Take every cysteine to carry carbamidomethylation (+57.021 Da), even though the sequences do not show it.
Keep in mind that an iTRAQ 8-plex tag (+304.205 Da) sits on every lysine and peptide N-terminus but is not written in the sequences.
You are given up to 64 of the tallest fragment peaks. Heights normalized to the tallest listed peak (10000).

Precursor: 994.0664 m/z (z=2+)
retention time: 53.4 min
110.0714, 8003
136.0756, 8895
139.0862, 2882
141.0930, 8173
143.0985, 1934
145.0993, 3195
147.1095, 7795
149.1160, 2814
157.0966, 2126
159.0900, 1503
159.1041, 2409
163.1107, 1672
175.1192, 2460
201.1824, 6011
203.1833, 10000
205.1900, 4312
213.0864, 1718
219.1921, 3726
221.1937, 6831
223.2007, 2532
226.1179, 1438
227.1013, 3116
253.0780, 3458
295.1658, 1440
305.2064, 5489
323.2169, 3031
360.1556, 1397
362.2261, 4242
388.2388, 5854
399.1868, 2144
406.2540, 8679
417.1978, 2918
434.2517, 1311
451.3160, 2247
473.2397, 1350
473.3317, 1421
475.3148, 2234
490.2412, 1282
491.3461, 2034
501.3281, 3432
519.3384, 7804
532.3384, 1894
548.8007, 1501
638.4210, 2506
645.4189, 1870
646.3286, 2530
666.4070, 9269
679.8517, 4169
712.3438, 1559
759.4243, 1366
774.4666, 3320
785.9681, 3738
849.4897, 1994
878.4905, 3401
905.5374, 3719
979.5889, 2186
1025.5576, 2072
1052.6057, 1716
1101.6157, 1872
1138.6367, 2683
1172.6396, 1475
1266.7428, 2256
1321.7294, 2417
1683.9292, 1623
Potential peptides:
  TIFPDFLKPETA (confident, 99%)
Monoisotopic mass: 1986.1287 Da | Mass error: -5.3 ppm | Backbone bonds with an ion: 7 of 11 | Measured neutral mass: 1986.118 Da | Termini: one end was not made by the enzyme
Fragment assignments:
- y4, 417.20
- y5, 849.49
- y9, 1321.73
- b1, 406.25
- b2, 519.34
- b3, 666.41
- b5, 878.49
- b6, 1025.56
- b7, 1138.64
- b8 2+, 785.97
- y4-H2O, 399.19
- b2-H2O, 501.33
- a2, 491.35
- a3, 638.42
- int. FPD, 360.16
- int. PDFLK, 905.54

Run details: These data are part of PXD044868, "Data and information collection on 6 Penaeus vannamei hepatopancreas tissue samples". Organism(s): Penaeus vannamei. Experimental condition: material: hepatopancreas; treatment: white spot syndrome virus infection; time: 12 h post infection. Digested with trypsin. Acquired on Q Exactive HF.